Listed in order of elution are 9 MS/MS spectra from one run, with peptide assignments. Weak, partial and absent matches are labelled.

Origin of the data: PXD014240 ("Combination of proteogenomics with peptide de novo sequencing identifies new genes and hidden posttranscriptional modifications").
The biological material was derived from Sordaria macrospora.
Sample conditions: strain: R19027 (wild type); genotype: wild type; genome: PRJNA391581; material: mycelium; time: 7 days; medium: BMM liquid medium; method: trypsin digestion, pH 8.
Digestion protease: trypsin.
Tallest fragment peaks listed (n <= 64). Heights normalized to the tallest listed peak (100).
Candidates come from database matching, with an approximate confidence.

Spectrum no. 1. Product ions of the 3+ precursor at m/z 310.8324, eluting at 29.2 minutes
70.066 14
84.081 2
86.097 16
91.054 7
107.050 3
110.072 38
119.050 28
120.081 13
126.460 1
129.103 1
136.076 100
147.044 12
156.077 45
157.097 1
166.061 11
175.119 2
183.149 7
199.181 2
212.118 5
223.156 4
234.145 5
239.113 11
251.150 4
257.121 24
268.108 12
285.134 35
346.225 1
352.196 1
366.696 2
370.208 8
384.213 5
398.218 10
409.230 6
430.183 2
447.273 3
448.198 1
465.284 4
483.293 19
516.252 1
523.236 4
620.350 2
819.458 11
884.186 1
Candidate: YFHLITH (0.99)
Theoretical neutral mass: 929.4759 Da; Mass error: -0.6 ppm; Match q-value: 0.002; Organism: Sordaria macrospora; Measured neutral mass: 929.475 Da
Peak labels: {"y1": 156.08, "y2": 257.12, "y3": 370.21, "y4": 483.29, "y5": 620.35, "y6^2": 384.21, "b3": 448.20, "y2-H2O": 239.11, "y3-H2O": 352.20, "y4-H2O": 465.28, "b3-H2O": 430.18, "HL-CO internal": 223.16, "HL internal": 251.15, "FH internal": 285.13, "FHL internal": 398.22, "immonium L/I": 86.10, "immonium H": 110.07, "immonium F": 120.08, "immonium Y": 136.08}

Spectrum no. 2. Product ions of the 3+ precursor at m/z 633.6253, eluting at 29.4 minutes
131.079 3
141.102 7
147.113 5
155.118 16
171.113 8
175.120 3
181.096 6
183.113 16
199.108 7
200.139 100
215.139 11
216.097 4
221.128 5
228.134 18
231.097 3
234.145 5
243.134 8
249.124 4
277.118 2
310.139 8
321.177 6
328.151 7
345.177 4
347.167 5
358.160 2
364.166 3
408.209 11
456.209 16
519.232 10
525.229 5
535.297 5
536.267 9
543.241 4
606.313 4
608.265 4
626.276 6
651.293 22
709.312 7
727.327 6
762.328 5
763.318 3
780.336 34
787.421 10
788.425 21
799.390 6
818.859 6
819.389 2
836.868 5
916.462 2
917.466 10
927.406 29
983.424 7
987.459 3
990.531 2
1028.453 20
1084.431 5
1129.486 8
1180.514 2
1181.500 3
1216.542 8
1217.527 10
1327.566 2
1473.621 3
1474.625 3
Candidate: NIPTEQSTTFQ(+0.98)DQSSSK (0.99)
Theoretical neutral mass: 1897.8541 Da; Mass error: -0.0 ppm; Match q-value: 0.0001; Organism: Sordaria macrospora; Measured neutral mass: 1897.854 Da
Peak labels: {"y1": 147.11, "y2": 234.15, "y3": 321.18, "y4": 408.21, "y5": 536.27, "y6": 651.29, "y7": 780.34, "y8": 927.41, "y9": 1028.45, "y11": 1216.54, "y13": 1473.62, "b2": 228.13, "y7-H2O": 762.33, "y7-NH3": 763.32, "y12-NH3": 1327.57, "b13-NH3": 1474.63, "a2": 200.14, "PT-CO internal": 171.11, "PT-H2O internal": 181.10, "PT internal": 199.11, "QS internal": 216.10, "TF-CO internal": 221.13, "TE internal": 231.10, "TF internal": 249.12, "FQ(+0.98) internal": 277.12, "PTE-H2O internal": 310.14, "PTE internal": 328.15, "PTEQ internal": 456.21, "PTEQS internal": 543.24}

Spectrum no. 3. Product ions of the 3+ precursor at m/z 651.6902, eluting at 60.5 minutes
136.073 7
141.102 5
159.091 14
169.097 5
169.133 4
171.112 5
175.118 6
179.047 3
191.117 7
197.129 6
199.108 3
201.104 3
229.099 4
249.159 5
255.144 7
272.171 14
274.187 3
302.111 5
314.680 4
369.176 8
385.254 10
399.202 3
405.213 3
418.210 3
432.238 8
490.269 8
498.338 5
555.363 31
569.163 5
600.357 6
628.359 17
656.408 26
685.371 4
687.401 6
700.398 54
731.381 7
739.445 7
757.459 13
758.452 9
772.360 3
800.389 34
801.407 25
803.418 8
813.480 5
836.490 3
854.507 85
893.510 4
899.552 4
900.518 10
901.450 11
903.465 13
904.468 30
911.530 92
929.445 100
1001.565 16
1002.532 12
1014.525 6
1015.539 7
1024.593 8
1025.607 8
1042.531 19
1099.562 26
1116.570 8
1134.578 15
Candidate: GR(+14.02)GFPVGDEIGPTTGILPR (0.85) / another sequence or form (0.15)
Theoretical neutral mass: 1952.0480 Da; Mass error: +0.4 ppm; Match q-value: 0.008; Organism: Sordaria macrospora; Measured neutral mass: 1952.049 Da
Peak labels: {"y1": 175.12, "y2": 272.17, "y3": 385.25, "y4": 498.34, "y5": 555.36, "y6": 656.41, "y7": 757.46, "y8": 854.51, "y9": 911.53, "b4": 432.24, "b6": 628.36, "b6^2": 314.68, "b7": 685.37, "b9": 929.45, "b10": 1042.53, "b11": 1099.56, "y2-NH3": 255.14, "y7-H2O": 739.45, "y8-H2O": 836.49, "y9-H2O": 893.51, "a6": 600.36, "a9": 901.45, "PV-CO internal": 169.13, "IG internal": 171.11, "PV internal": 197.13, "PT internal": 199.11, "PVGD internal": 369.18}

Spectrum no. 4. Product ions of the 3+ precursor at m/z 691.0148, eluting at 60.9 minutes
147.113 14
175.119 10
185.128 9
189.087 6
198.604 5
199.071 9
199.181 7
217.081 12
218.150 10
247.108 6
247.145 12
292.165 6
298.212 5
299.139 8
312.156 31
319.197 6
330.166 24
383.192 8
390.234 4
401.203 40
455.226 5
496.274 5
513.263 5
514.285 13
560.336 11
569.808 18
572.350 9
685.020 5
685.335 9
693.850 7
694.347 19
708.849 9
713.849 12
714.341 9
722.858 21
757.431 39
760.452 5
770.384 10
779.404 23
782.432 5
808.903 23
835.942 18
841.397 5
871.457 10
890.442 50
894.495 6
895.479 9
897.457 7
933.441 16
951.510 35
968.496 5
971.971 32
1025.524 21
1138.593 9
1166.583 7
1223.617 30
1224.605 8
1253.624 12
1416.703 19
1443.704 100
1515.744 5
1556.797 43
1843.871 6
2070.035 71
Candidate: KYYTVYDLGADTVGIATAK with a sodium ion in place of a proton (+21.982 Da); the site is not settled (0.90)
Organism: Sordaria macrospora; Measured neutral mass: 2070.023 Da
Peak labels: {"y1": 147.11, "y2": 218.15, "y3": 319.20, "y4": 390.23, "y6": 560.34, "y8": 760.45, "y9": 897.46, "y10": 968.50, "y11": 1025.52, "y11^2": 513.26, "y12": 1138.59, "y12^2": 569.81, "y13": 1253.62, "y14": 1416.70, "y14^2": 708.85, "y15": 1515.74, "y16^2": 808.90, "y17^2": 890.44, "y18^2": 971.97, "b2": 292.17, "b3": 455.23, "b7": 933.44, "b15^2": 841.40, "precursor-H2O^3": 685.02, "precursor-NH3^3": 685.34}

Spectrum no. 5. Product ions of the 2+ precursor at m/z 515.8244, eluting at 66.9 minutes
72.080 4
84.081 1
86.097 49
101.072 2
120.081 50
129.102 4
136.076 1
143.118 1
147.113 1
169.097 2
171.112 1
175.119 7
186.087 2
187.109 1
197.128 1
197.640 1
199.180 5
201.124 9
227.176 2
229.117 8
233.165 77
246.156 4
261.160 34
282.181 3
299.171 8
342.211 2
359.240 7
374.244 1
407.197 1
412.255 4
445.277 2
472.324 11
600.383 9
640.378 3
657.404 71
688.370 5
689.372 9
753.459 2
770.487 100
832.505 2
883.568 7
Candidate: FLLGQIIAR (0.99)
Theoretical neutral mass: 1029.6335 Da; Mass error: +0.7 ppm; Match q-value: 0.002; Organism: Sordaria macrospora; Measured neutral mass: 1029.634 Da
Peak labels: {"y1": 175.12, "y2": 246.16, "y3": 359.24, "y4": 472.32, "y5": 600.38, "y6": 657.40, "y7": 770.49, "y8": 883.57, "b2": 261.16, "b3": 374.24, "y3-NH3": 342.21, "y6-NH3": 640.38, "y7-NH3": 753.46, "a2": 233.17, "LG-CO internal": 143.12, "LG internal": 171.11, "GQ internal": 186.09, "LL-CO internal": 199.18, "LL internal": 227.18, "LGQ internal": 299.17, "LLGQ internal": 412.26, "immonium L/I": 86.10, "immonium Q": 101.07, "immonium F": 120.08}

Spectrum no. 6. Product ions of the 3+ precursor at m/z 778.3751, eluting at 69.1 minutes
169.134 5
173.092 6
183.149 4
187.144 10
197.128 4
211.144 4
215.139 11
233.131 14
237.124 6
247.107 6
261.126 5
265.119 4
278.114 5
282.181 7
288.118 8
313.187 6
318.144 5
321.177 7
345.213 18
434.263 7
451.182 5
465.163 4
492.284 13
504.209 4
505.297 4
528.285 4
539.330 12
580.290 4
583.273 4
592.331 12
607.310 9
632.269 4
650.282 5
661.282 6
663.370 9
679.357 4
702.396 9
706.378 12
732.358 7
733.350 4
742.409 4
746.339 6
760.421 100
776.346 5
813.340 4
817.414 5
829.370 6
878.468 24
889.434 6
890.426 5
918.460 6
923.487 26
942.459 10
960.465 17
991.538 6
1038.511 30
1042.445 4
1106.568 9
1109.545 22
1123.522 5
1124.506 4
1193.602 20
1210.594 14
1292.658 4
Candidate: ITYN(+0.98)GEPLAYTADYPASALSSK (0.95)
Theoretical neutral mass: 2332.1111 Da; Mass error: -3.3 ppm; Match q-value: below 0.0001; Organism: Sordaria macrospora; Measured neutral mass: 2332.103 Da
Peak labels: {"y3": 321.18, "y4": 434.26, "y5": 505.30, "y6": 592.33, "y7": 663.37, "y8": 760.42, "y9": 923.49, "y10": 1038.51, "y11": 1109.55, "y12": 1210.59, "b2": 215.14, "b7": 776.35, "b8": 889.43, "b9": 960.47, "b10": 1123.52, "y8-H2O": 742.41, "b2-H2O": 197.13, "b6-H2O": 661.28, "b9-H2O": 942.46, "a2": 187.14, "TA internal": 173.09, "PL-CO internal": 183.15, "PL internal": 211.14, "TY-CO internal": 237.12, "TY-H2O internal": 247.11, "TY internal": 265.12, "PLA internal": 282.18, "TAD internal": 288.12, "YTAD internal": 451.18, "YN(+0.98)GE internal": 465.16}

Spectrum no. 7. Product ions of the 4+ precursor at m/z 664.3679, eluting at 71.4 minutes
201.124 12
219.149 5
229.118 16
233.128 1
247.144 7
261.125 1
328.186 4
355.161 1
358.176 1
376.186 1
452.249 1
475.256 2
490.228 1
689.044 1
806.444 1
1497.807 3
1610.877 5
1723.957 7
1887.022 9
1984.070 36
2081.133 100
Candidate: VEVFVPPYLLN(-17.03)GKPRPSFTLQNR (0.15) / VEVFVPPYLLNGKPRPSFTLQN(-17.03)R (0.15) / another sequence or form (0.70)
The doubt is over which residue is modified.
Measured neutral mass: 2653.442 Da
Peak labels, taking the likeliest candidate: {"y14": 1610.88, "y15": 1723.96, "y16": 1887.02, "y17": 1984.07, "y18": 2081.13, "b2": 229.12, "b3": 328.19, "b4": 475.26, "a2": 201.12, "VF-CO internal": 219.15, "PY-CO internal": 233.13, "VF internal": 247.14, "PY internal": 261.13, "PPY internal": 358.18, "EVF internal": 376.19}

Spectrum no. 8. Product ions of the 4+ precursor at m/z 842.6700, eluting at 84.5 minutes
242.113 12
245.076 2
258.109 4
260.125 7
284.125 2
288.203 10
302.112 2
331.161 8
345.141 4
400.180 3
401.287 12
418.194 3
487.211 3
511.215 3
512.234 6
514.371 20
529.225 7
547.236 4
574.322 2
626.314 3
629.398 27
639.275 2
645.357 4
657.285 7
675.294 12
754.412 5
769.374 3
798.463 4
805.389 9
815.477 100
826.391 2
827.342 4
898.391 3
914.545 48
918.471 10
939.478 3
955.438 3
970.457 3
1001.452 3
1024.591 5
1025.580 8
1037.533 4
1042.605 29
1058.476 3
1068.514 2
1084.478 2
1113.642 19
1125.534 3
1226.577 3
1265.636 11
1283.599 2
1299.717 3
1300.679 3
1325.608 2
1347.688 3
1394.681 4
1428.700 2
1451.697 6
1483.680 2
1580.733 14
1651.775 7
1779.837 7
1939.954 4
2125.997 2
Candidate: STAASEQPASAGLEKPADLDEGEAQVWDILIR (0.99)
Theoretical neutral mass: 3366.6579 Da; Mass error: -2.1 ppm; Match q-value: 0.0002; Organism: Sordaria macrospora; Measured neutral mass: 3366.651 Da
Peak labels: {"y2": 288.20, "y3": 401.29, "y4": 514.37, "y5": 629.40, "y6": 815.48, "y7": 914.55, "y8": 1042.61, "y9": 1113.64, "y11": 1299.72, "b3": 260.13, "b4": 331.16, "b5": 418.19, "b6": 547.24, "b7": 675.29, "b11": 1001.45, "b12": 1058.48, "b15": 1428.70, "b22": 2126.00, "y8-H2O": 1024.59, "y8-NH3": 1025.58, "b3-H2O": 242.11, "b5-H2O": 400.18, "b6-H2O": 529.23, "b7-H2O": 657.29, "DE internal": 245.08, "EQ internal": 258.11, "PAD internal": 284.13, "WD internal": 302.11, "SEQ internal": 345.14, "PADLD internal": 512.23}

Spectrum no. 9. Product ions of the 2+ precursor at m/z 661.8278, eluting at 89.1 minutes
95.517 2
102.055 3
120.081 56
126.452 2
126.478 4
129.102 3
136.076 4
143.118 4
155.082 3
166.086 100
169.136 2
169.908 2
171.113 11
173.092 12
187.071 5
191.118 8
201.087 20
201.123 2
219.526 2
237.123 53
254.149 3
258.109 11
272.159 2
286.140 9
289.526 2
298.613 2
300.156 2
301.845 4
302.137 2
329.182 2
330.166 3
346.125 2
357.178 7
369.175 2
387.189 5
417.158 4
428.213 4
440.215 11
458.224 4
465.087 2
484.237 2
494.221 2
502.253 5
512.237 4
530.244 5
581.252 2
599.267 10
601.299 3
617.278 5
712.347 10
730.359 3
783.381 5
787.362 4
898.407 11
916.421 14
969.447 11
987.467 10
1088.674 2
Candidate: AETDLSLADAVAF (0.99)
Theoretical neutral mass: 1321.6402 Da; Mass error: +0.7 ppm; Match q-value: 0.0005; Organism: Sordaria macrospora; Measured neutral mass: 1321.641 Da
Peak labels: {"y1": 166.09, "y2": 237.12, "b2": 201.09, "b3": 302.14, "b4": 417.16, "b5": 530.24, "b6": 617.28, "b7": 730.36, "b9": 916.42, "b10": 987.47, "b5-H2O": 512.24, "b6-H2O": 599.27, "b7-H2O": 712.35, "b8-H2O": 783.38, "b9-H2O": 898.41, "b10-H2O": 969.45, "a2": 173.09, "a5": 502.25, "AV-CO internal": 143.12, "AV internal": 171.11, "AD internal": 187.07, "LS internal": 201.12, "SLA-H2O internal": 254.15, "ADA internal": 258.11, "SLA internal": 272.16, "DAV internal": 286.14, "LAD internal": 300.16, "TDL internal": 330.17, "ETD internal": 346.13, "ADAV internal": 357.18, "SLAD internal": 387.19, "immonium E": 102.06, "immonium F": 120.08}